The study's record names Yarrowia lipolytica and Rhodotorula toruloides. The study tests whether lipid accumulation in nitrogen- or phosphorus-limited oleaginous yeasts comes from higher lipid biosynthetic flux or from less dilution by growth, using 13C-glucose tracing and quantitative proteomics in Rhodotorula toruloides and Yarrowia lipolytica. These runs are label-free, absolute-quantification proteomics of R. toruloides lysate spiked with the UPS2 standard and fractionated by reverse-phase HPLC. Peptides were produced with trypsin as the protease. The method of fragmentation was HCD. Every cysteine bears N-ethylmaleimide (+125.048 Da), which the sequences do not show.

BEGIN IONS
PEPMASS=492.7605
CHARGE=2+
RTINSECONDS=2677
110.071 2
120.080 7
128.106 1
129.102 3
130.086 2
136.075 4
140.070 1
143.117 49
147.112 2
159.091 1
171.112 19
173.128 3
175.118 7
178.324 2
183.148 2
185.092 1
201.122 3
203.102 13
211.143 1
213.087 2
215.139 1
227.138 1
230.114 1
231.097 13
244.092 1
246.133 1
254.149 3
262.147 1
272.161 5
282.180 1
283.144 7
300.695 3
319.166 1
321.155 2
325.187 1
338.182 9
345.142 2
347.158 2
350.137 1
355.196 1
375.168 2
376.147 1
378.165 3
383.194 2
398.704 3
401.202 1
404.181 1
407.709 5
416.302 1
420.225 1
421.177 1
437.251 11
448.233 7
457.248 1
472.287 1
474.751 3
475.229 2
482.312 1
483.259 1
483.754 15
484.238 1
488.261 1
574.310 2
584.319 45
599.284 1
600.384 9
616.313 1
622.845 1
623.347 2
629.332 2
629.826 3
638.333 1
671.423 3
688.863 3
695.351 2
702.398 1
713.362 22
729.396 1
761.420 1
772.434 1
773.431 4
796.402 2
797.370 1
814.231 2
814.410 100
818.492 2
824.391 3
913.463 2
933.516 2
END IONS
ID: AVTEFVYR
ID confidence: 99%
Mods: none | Formula: C46H69N11O13 | Monoisotopic mass: 983.5076 Da | Error: -1.2 ppm | Matched intensity: 76% | Backbone bonds with an ion: 6 of 7 | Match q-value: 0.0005 | Neutral mass: 983.506 Da | Order not fixed by the main ion series: A1-V2
Interpreted peaks: 120.080 imm F, 136.075 imm Y, 143.117 a2, 171.112 b2, 173.128 int(VT-CO), 175.118 y1, 201.122 int(VT), 203.102 int(TE-CO), 213.087 int(TE-H2O), 231.097 int(TE), 254.149 b3-H2O, 272.161 b3, 321.155 y2-NH3, 338.182 y2, 378.165 int(TEF), 383.194 b4-H2O, 398.704 y6-H2O++, 401.202 b4, 407.709 y6++, 420.225 y3-NH3, 437.251 y3, 448.233 y7-H2O++, 483.754 prec-H2O++, 584.319 y4, 629.332 b6-H2O, 695.351 y5-H2O, 713.362 y5, 796.402 y6-H2O, 814.410 y6